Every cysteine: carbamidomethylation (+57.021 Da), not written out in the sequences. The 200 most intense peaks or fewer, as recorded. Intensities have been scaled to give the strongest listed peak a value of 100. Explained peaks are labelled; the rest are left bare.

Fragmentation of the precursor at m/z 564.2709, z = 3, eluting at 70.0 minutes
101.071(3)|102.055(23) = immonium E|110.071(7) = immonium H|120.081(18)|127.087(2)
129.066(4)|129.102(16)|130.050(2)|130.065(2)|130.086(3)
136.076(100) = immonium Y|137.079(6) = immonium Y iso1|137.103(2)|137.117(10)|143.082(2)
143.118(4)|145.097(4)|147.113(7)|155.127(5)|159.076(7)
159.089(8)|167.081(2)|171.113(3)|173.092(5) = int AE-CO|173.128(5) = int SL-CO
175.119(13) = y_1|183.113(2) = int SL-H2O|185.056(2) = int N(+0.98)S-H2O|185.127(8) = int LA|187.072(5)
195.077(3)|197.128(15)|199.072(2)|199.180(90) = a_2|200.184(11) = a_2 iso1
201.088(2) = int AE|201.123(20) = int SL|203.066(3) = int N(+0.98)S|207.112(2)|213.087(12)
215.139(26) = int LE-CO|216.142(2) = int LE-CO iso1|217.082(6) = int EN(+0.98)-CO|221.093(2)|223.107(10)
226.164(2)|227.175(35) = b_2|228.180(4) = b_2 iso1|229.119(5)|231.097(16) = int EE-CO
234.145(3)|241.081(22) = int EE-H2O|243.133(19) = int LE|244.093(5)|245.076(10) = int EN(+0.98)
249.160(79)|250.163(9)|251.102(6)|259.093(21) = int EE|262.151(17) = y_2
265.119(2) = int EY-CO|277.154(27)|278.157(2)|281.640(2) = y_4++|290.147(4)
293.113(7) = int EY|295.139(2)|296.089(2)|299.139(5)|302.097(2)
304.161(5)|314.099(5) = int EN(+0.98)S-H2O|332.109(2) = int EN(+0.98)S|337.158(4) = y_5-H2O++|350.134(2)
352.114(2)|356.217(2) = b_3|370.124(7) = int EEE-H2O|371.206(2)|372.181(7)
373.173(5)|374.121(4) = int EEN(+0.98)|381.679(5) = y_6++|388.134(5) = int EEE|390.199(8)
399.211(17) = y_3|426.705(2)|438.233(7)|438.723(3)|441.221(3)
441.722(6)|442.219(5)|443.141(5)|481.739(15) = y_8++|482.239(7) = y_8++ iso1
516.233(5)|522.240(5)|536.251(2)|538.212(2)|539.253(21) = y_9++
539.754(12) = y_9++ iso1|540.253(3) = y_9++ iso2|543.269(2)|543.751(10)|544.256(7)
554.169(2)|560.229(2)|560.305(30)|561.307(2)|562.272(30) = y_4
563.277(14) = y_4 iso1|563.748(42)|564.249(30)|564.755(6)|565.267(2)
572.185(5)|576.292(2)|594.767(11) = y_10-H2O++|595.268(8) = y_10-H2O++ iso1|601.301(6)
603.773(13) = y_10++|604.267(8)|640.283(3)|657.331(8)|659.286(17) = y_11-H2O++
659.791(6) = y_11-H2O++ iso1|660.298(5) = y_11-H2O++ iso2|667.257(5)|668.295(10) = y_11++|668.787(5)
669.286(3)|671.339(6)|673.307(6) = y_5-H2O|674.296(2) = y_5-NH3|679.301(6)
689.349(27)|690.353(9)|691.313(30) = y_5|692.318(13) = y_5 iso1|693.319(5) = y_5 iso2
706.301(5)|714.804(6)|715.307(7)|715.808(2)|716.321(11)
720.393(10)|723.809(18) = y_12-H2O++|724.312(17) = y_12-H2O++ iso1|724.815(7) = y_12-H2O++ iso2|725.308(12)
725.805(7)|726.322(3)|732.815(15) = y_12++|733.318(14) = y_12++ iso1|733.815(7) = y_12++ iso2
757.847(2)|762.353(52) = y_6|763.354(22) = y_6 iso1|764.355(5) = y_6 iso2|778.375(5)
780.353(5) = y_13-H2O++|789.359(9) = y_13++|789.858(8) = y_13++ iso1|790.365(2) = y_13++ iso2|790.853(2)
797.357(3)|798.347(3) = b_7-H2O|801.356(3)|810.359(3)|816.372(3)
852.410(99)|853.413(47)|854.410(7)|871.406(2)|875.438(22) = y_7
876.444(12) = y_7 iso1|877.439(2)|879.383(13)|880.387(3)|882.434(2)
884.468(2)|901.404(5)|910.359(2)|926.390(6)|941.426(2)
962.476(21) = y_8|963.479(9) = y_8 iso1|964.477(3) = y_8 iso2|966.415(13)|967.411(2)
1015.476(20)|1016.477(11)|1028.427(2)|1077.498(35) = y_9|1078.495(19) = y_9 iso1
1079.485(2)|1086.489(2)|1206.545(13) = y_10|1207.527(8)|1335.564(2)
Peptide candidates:
1. ILEEEN(+0.98)SLAEYHSR (0.99)
Modified residues: deamidation on N6
Monoisotopic mass: 1689.7846 Da
Explained intensity: 53%
Bonds covered: 13 of 13

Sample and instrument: Sample species: Homo sapiens. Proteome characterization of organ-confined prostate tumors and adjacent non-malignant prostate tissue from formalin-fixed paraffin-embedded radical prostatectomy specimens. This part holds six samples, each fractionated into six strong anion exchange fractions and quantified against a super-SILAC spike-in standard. Enzyme: trypsin. The peptide ions were fragmented by HCD.